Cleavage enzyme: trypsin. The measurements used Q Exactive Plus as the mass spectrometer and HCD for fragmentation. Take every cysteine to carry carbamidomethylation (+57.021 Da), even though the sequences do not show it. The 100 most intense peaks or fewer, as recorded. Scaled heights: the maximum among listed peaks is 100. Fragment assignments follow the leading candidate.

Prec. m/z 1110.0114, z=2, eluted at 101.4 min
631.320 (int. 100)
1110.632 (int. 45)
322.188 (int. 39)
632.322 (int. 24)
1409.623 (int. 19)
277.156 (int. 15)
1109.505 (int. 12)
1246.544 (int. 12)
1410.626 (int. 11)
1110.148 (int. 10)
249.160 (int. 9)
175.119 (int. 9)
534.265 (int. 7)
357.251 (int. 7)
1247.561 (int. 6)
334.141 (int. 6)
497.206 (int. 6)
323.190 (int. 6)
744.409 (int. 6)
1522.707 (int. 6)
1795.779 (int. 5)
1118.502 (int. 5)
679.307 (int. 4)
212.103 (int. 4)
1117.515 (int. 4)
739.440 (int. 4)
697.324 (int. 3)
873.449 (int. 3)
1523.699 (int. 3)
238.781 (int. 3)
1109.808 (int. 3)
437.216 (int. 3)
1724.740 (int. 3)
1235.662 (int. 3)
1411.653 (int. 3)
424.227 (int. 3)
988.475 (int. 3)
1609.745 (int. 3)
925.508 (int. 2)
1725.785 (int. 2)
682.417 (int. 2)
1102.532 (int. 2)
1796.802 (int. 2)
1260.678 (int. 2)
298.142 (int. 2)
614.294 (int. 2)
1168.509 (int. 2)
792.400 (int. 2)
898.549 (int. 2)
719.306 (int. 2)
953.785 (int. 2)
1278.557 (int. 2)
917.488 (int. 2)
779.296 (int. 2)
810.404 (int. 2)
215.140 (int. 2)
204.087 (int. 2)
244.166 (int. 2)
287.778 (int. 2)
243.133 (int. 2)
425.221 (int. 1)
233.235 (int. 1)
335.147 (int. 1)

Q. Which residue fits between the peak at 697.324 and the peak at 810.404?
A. The gap equals 113.080 and corresponds to leucine or isoleucine (L/I), which has a residue mass of 113.084.

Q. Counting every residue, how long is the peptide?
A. Number of residues: 18.

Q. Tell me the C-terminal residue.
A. Arginine, i.e. R.

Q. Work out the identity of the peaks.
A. 175.12 (y1) | 215.14 (internal EI-CO) | 243.13 (internal EI) | 249.16 (a2) | 277.16 (b2) | 322.19 (y2) | 323.19 (y2 isotope) | 334.14 (internal FAD) | 335.15 (internal FAD isotope) | 424.23 (b3) | 437.22 (y3) | 497.21 (internal YFAD) | 534.27 (y4) | 614.29 (y5-NH3) | 631.32 (y5) | 632.32 (y5 isotope) | 679.31 (b6-H2O) | 697.32 (b6) | 744.41 (y6) | 792.40 (b7-H2O) | 810.40 (b7) | 873.45 (y7) | 988.48 (y8) | 1102.53 (b9) | 1117.52 (y9) | 1246.54 (y10) | 1409.62 (y11) | 1410.63 (y11 isotope) | 1522.71 (y12) | 1523.70 (y12 isotope) | 1609.75 (y13) | 1724.74 (y14) | 1795.78 (y15)

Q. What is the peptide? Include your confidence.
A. {"IYFADSLYEEDEIPPDFR": "99%"}